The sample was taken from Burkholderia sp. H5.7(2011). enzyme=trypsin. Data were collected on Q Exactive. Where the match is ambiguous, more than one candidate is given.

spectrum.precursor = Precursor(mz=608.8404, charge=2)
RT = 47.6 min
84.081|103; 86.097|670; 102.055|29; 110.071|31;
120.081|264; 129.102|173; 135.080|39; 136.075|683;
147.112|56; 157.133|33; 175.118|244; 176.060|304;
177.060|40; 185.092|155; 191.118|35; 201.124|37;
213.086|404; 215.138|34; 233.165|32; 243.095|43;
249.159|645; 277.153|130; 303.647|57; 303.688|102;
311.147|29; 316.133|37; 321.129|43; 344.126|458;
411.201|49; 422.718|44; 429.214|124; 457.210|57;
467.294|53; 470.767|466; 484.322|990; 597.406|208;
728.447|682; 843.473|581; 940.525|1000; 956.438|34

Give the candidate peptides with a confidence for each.
LYPDMLPLVR [99%]

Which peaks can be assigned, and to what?
86.097 imm. L/I, 136.075 imm. Y, 175.118 y1, 185.092 int. PD-CO, 213.086 int. PD, 249.159 a2, 277.153 b2, 344.126 int. PDM, 457.210 int. PDML, 467.294 y4-NH3, 470.767 y8^2+, 484.322 y4, 597.406 y5, 728.447 y6, 843.473 y7, 940.525 y8